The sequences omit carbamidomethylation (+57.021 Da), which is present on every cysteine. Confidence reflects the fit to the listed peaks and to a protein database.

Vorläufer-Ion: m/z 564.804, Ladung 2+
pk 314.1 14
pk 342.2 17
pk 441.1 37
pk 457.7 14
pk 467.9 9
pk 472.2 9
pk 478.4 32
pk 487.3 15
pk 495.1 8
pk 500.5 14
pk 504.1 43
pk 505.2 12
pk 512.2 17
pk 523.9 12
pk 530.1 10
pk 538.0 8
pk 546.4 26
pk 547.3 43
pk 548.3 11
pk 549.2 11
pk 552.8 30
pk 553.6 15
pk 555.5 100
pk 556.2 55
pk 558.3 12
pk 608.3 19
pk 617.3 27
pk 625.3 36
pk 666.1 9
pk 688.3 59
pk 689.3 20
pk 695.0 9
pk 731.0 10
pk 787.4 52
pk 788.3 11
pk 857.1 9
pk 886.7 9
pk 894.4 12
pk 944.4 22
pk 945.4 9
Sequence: GANVVAIDQNK
Confidence in the match: 0.99
Could also be: none in contention
Mods: none; Elemental formula: C47H81N15O17; Intensity explained: 53%; Cleavages seen: 4 of 10; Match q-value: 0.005; From protein: UDP-N-acetylmuramoyl-L-alanyl-D-glutamate synthetase (KP509_07G027400, A0A8T2U9K9); Residues: 78-88; Observed mass: 1127.593 Da
Peak assignments: 504.1 -> y4, 617.3 -> y5, 688.3 -> y6, 787.4 -> y7, 342.2 -> b4, 441.1 -> b5, 512.2 -> b6, 625.3 -> b7, 495.1 -> b6-NH3, 608.3 -> b7-NH3, 314.1 -> a4, 555.5 -> prec-H2O^2, 505.2 -> y4+i, 689.3 -> y6+i, 788.3 -> y7+i

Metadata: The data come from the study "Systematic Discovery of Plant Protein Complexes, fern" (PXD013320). organism=Ceratopteris richardii. Conditions of this sample: run type: fraction series; material: frond extract; extract: native extract, size exclusion chromatography. Protein cleavage by trypsin. The measurements were made on Orbitrap Fusion. The fragment scans are low resolution (about ±0.5 m/z).